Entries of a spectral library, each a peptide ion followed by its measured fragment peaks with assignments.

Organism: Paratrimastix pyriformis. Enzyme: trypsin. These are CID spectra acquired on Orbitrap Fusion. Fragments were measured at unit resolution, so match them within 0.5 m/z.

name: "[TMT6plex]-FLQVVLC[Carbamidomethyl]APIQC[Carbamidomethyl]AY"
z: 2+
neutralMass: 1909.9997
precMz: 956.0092
MZ: [541.2,570.2,686.1,717.4,718.4,748.8,750.0,751.3,752.4,785.0,816.5,817.5,820.1,820.9,822.3,823.3,827.9,830.4,841.7,865.2,866.1,874.0,929.7,930.7,982.4,983.5,1089.7,1090.6,1095.5,1096.6,1160.8,1161.7,1162.5,1194.6,1195.6,1370.9,1372.0,1497.0,1498.9,1500.0]
intensity: [0.132,0.104,0.097,0.189,0.134,0.273,0.134,0.753,0.336,0.156,0.535,0.534,0.486,0.123,0.274,0.317,0.084,0.619,0.200,0.116,0.146,0.079,0.339,0.453,0.227,0.195,0.413,0.408,0.379,0.429,0.638,1.000,0.136,0.100,0.089,0.100,0.257,0.098,0.078,0.214]
label: ["y4",null,null,"b4",null,null,null,"y6","y6 13C",null,"b5",null,null,null,"y7",null,null,null,null,null,null,null,"b6",null,"y8",null,"b7",null,"y9",null,"b8",null,null,"y10","y10 13C","b10",null,null,"b11",null]
Chance of being right: 0.99

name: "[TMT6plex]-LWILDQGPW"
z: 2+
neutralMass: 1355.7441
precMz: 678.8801
MZ: [256.0,302.2,343.1,359.1,380.8,499.6,509.0,529.2,549.4,569.0,576.8,584.2,592.2,599.6,602.2,603.9,624.4,630.9,635.1,642.4,644.5,646.2,660.4,661.1,670.0,670.7,672.2,715.2,755.6,757.0,766.5,773.0,829.9,848.7,850.0,870.4,876.5,998.7,1014.6,1055.8]
intensity: [0.187,0.655,0.250,0.454,0.174,0.210,0.183,0.358,0.394,0.208,0.449,0.220,0.168,0.167,0.373,0.224,0.179,0.386,0.251,0.876,0.313,0.246,0.372,0.933,0.646,0.200,0.167,0.321,0.688,0.197,0.212,0.216,0.221,0.314,0.212,0.455,0.168,1.000,0.248,0.829]
label: [null,"y2","b1","y3",null,null,null,"b2",null,null,null,"y5-H2O",null,null,"y5",null,"b3-H2O",null,null,"b3",null,null,null,null,"precursor-H2O++","precursor-NH3++",null,"y6","b4",null,null,null,null,null,null,"b5",null,"b6","y8","b7"]
Chance of being right: 0.99

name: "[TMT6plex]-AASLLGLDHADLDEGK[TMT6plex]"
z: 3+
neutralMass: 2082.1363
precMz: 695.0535
MZ: [376.2,433.3,448.2,449.2,450.2,540.3,544.3,545.4,554.3,557.3,562.2,572.2,576.2,589.9,611.4,612.3,614.7,638.4,647.4,677.4,683.4,685.5,686.6,689.0,703.9,742.4,761.5,790.5,825.9,854.5,855.6,905.6,939.5,940.4,941.5,942.7,964.1,964.8,970.7,976.6]
intensity: [0.107,0.296,0.249,0.215,0.074,0.202,0.134,0.081,0.607,0.272,0.384,0.094,0.098,0.474,0.085,0.880,0.145,0.124,1.000,0.541,0.455,0.252,0.088,0.213,0.079,0.156,0.569,0.256,0.254,0.095,0.161,0.586,0.072,0.237,0.464,0.097,0.075,0.075,0.542,0.354]
label: ["y1","y2","y10+++",null,null,null,"y3-H2O or a4",null,"b9++","y8++","y3","b4",null,"b10++",null,null,"y9++","b11-H2O++","b11++","y4",null,"b5","b5 13C",null,"b12++","b6","b13++","y5","b14++","b15++","b7","y6",null,null,null,null,null,null,"b8","y7"]
Chance of being right: 0.99

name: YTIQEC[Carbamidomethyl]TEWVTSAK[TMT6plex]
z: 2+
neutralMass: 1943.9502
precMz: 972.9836
MZ: [376.3,377.2,447.3,534.3,535.3,617.3,635.3,636.5,706.7,734.4,735.5,775.9,784.9,812.5,841.1,919.1,920.5,921.5,941.6,952.3,955.4,1008.5,1049.6,1050.7,1150.7,1151.7,1194.5,1212.7,1292.6,1293.8,1310.8,1311.8,1312.8,1394.7,1439.8,1440.9,1481.9,1552.7,1569.8,1570.7]
intensity: [0.327,0.094,0.256,0.338,0.065,0.077,1.000,0.412,0.074,0.595,0.183,0.071,0.157,0.059,0.073,0.223,0.459,0.293,0.247,0.120,0.132,0.071,0.173,0.113,0.177,0.179,0.095,0.163,0.088,0.207,0.385,0.444,0.072,0.090,0.116,0.191,0.063,0.055,0.055,0.102]
label: ["y1","y1 13C","y2","y3","y3 13C",null,"b5 or y4",null,null,"y5","y5 13C",null,null,null,"y12++",null,"y6","y6 13C",null,null,null,"b8-NH3","y7","y7 13C","y8",null,"b9-NH3",null,"b10-H2O or y9-H2O","y9-NH3 or b10-NH3","y9",null,null,"b11-NH3","y10",null,"b12-NH3","b13-NH3","b13",null]
Chance of being right: 0.99

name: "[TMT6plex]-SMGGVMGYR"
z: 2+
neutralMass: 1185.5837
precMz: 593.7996
MZ: [175.1,230.3,289.2,317.3,321.2,376.4,378.2,395.2,448.2,505.2,509.2,526.1,558.3,562.0,569.5,572.5,573.3,576.0,578.7,584.8,585.8,586.4,633.3,650.2,661.3,682.2,739.2,792.5,793.6,849.4,870.5,957.3,984.5,1011.3,1012.4,1028.5,1029.6,1030.5,1031.4,1032.5]
intensity: [0.055,0.110,0.036,0.144,0.088,0.044,0.128,0.040,0.105,0.051,0.183,0.067,1.000,0.281,0.097,0.148,0.110,0.042,0.104,0.711,0.048,0.035,0.115,0.066,0.455,0.037,0.230,0.340,0.054,0.504,0.166,0.168,0.104,0.061,0.330,0.374,0.386,0.121,0.155,0.334]
label: ["y1",null,"a1","b1","y2-NH3",null,"y3-NH3","y3","b2","b3","y4-NH3","y4",null,null,null,null,null,null,null,"precursor-H2O++",null,null,"a5",null,"b5","y6","y7","b6","b6 13C","b7","y8",null,"a8",null,"b8",null,null,null,null,null]
Chance of being right: 0.99